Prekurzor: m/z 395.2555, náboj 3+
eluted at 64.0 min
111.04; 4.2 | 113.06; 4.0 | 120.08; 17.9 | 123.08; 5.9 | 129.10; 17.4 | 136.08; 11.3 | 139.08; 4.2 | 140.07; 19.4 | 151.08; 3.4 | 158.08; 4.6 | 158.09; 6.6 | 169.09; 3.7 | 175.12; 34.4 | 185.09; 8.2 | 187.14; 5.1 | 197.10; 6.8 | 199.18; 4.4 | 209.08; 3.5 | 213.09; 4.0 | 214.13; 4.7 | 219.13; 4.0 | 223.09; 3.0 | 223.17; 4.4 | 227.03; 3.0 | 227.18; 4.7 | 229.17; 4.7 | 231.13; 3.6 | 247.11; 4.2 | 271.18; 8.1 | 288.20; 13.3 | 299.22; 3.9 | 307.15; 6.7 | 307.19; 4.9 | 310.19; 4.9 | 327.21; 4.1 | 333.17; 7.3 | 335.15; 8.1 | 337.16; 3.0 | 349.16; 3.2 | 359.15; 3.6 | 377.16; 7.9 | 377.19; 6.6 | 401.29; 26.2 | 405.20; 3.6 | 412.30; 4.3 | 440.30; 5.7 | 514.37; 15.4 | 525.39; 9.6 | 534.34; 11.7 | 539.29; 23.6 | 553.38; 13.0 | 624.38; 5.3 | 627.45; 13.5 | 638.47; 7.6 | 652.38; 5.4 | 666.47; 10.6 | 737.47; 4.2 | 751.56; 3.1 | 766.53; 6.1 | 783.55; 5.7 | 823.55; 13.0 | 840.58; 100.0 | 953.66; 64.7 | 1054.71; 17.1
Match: ETLGRLLILR (99%)
Elemental formula: C53H98N16O14
Precursor mass error: -0.1 ppm
Cleavages seen: 9 of 9
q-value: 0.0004
Residues the ladder does not order: none
What each peak is: {"840.58": "y7", "953.66": "y8", "175.12": "y1", "401.29": "y3", "539.29": "b5-H2O", "1054.71": "y9", "514.37": "y4", "627.45": "y5", "288.20": "y2", "823.55": "y7-NH3", "271.18": "y2-NH3", "158.09": "y1-NH3", "766.53": "y6-NH3", "440.30": "internal LGRL", "783.55": "y6", "652.38": "b6-H2O", "214.13": "internal GR", "227.18": "internal LL", "199.18": "internal LL-CO", "327.21": "internal LGR", "213.09": "b2-H2O"}

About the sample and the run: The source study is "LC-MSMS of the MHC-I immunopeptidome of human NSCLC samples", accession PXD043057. In terms of species, the sample is from Homo sapiens. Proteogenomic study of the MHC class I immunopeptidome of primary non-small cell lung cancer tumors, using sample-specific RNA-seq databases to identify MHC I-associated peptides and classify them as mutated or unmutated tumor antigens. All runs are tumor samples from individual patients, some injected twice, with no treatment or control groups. Sample conditions: material: lung tumor tissue; clinical group: non-small cell lung carcinoma; extract: MHC class I immunoprecipitation (W6/32), eluted peptides. There was no protease digestion in this experiment. Which instrument? orbitrap.